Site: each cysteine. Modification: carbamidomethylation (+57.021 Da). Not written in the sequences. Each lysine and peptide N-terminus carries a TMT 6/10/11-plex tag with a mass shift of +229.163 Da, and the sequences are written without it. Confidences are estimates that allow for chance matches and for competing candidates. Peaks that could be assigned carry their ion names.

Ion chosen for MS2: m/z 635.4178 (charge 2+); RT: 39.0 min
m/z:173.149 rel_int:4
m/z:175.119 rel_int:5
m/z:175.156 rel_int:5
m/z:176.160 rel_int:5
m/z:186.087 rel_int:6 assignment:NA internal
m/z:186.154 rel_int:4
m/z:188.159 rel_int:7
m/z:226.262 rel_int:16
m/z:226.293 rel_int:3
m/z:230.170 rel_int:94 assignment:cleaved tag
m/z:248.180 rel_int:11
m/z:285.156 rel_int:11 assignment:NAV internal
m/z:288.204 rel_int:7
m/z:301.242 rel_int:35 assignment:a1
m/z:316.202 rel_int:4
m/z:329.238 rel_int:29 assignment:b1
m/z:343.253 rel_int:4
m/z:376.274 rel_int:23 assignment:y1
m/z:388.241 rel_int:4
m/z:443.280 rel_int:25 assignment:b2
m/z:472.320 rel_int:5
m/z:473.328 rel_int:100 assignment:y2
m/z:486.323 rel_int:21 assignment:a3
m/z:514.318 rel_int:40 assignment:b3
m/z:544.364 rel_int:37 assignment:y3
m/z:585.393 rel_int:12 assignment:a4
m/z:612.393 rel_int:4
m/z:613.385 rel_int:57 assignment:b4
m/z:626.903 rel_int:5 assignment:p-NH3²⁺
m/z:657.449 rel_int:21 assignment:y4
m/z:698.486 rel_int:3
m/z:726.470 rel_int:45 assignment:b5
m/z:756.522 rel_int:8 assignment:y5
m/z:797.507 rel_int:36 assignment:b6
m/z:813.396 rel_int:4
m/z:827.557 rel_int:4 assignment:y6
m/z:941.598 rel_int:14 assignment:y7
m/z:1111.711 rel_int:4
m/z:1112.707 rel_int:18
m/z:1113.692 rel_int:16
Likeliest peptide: VNAVIAPK
ID confidence: 0.99
Modifications: only the fixed ones; Formula: C53[13C]8H106N12[15N]2O14; Theoretical neutral mass: 1268.8222 Da; Precursor mass error: -0.9 ppm; Cleavages seen: 7 of 7; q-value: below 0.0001; Protein: Structural maintenance of chromosomes protein 5 (SMC5, Q8IY18); Protein positions: 535-542; Protein's organism: Homo sapiens; Observed mass: 1268.821 Da

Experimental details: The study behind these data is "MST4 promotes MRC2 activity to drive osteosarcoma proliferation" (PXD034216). The sample derives from Homo sapiens. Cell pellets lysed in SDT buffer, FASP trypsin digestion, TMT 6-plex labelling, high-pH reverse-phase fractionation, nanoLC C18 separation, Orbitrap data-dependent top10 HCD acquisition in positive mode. Conditions of this sample: strain: SaOS-2; material: osteosarcoma cells; tmt mix: MST4 overexpression and empty vector control, three replicates each. The protease here was trypsin. Run on Orbitrap Fusion, fragmented with HCD.